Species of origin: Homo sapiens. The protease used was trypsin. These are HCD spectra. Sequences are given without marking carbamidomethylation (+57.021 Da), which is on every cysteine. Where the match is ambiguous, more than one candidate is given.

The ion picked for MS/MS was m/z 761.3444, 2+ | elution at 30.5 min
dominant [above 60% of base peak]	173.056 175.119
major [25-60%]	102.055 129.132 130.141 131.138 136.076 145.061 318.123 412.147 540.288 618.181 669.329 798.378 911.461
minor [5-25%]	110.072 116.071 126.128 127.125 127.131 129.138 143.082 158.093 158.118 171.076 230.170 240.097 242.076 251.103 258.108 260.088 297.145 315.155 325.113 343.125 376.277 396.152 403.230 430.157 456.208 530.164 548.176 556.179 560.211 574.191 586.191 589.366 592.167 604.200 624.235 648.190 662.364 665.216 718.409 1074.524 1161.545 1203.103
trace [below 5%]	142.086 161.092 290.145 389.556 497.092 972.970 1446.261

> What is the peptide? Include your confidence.
(carb)-ESTSYIEEHIDR
ID confidence: 0.99
Alternative assignments: none close

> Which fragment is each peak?
imm. E at 102.06, imm. H at 110.07, imm. Y at 136.08, a1 at 145.06, y1-NH3 at 158.09, b1 at 173.06, y1 at 175.12, b2-H2O at 242.08, int SY at 251.10, b2 at 260.09, y2 at 290.15, b3-H2O at 343.13, int EEH at 396.15, y3 at 403.23, b4-H2O at 430.16, y4 at 540.29, y5 at 669.33, y6 at 798.38, y7 at 911.46, y8 at 1074.52, y9 at 1161.55

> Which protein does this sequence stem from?
Vacuolar protein sorting-associated protein 33B (VPS33B, Q9H267), residues 378 to 389.

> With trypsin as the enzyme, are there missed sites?
Zero.

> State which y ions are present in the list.
y1, y2, y3, y4, y5, y6, y7, y8 and y9.